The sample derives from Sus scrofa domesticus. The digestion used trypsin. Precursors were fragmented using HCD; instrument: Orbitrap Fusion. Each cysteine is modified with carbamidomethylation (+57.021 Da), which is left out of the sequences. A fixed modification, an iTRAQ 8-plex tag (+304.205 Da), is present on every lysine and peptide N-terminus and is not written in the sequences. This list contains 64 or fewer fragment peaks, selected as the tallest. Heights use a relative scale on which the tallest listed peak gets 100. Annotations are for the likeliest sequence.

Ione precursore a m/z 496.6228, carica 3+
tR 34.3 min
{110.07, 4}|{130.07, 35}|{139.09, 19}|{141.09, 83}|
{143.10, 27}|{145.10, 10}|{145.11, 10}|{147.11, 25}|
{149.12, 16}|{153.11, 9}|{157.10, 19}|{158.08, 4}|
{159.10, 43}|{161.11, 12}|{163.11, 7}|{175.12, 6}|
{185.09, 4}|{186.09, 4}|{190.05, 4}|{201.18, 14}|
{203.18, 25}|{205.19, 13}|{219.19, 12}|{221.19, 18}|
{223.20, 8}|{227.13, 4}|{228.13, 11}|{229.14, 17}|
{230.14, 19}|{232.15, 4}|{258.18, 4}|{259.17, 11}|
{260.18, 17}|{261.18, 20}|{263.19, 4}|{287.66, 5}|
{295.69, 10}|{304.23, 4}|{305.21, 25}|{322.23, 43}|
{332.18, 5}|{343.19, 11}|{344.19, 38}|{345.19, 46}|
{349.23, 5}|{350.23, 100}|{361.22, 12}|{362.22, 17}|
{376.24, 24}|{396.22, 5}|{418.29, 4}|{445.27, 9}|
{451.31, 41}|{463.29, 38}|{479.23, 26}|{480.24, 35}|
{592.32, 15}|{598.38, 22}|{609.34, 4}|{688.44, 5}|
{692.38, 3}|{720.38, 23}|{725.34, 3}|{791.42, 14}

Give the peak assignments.
305.21 (cleaved tag), 349.23 (y3++), 376.24 (b1+), 445.27 (b2-H2O+), 451.31 (y1+), 592.32 (b3+), 598.38 (y2+), 692.38 (a4+), 720.38 (b4+), 791.42 (b5+)

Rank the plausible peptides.
ASEQAVFK
Match confidence: 99%

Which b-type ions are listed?
b1, b3, b4 and b5.